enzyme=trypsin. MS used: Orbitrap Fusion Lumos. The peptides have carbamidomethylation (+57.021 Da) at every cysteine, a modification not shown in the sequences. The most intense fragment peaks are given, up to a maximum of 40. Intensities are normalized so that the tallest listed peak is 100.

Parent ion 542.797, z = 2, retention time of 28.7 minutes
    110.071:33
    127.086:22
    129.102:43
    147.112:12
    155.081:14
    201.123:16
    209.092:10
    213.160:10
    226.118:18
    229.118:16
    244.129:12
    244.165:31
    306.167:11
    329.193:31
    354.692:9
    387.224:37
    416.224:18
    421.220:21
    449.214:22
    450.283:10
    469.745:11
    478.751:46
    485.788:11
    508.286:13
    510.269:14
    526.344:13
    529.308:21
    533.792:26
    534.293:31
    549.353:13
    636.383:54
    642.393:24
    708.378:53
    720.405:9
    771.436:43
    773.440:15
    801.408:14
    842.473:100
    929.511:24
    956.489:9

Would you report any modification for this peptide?
Yes, the peptide carries cyclisation to pyroglutamate on the N-terminus.

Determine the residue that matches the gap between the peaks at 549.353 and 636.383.
Delta = 87.030; match: serine (S) (residue mass 87.032).

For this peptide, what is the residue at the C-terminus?
Lysine [K].

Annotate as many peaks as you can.
110.071 -> imm H | 129.102 -> y1-18 | 147.112 -> y1 | 387.224 -> y6^2+ | 421.220 -> a4 | 449.214 -> b4 | 450.283 -> y3 | 469.745 -> b8^2+ | 533.792 -> precursor-18^2+ | 534.293 -> precursor-18^2+ isotope | 549.353 -> y4 | 636.383 -> y5 | 773.440 -> y6

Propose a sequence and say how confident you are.
[Gln->pyro-Glu]-QTVHSVFRK [99%]

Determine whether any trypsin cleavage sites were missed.
1 (after R8).

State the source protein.
ATP-binding cassette sub-family D member 3 (ABCD3, P28288), residues 290 to 298.

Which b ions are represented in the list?
b4 and b8.

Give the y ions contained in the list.
y1, y3, y4, y5 and y6.